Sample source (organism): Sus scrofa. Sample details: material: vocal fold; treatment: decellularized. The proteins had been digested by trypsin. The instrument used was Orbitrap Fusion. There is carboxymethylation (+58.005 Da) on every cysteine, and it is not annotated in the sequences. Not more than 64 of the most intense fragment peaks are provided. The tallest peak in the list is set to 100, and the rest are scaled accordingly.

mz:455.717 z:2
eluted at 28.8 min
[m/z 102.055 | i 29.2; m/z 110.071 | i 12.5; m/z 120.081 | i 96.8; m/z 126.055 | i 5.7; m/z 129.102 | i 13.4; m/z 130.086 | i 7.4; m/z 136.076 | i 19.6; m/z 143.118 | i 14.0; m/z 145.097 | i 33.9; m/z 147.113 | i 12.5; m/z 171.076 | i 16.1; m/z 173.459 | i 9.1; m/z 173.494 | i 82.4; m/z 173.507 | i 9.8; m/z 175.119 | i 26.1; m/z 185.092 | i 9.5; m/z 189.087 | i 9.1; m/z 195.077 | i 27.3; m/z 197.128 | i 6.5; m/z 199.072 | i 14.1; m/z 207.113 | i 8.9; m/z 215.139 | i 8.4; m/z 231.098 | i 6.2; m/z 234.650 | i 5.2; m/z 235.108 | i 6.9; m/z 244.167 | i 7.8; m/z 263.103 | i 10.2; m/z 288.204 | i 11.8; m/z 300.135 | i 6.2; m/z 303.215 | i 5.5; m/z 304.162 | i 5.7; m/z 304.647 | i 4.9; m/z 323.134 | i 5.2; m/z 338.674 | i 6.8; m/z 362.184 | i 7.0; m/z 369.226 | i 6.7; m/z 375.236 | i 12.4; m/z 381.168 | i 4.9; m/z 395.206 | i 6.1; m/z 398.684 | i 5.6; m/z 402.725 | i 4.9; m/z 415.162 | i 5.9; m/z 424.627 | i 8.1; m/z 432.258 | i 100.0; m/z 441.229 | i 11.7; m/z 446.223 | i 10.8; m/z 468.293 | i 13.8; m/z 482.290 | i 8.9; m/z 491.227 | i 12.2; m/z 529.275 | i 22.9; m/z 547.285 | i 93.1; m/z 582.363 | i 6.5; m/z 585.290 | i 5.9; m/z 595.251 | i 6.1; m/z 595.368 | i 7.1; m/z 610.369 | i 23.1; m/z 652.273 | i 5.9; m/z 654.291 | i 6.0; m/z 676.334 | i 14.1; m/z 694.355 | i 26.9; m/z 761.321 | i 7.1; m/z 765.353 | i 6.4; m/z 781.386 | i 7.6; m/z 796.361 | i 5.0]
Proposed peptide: ESFDGSIR, probability 99%
Mods: none
Calculated mass: 909.4192 Da
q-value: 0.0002
Observed mass: 909.419 Da
Order taken from the database: none
Interpreted peaks: 102.055: a1, 120.081: imm. F, 175.119: y1, 189.087: a2, 199.072: b2-H2O, 207.113: int. SF-CO, 235.108: int. SF, 263.103: int. FD, 288.204: y2, 338.674: y6-H2O(2+), 375.236: y3, 432.258: y4, 529.275: y5-H2O, 547.285: y5, 694.355: y6, 781.386: y7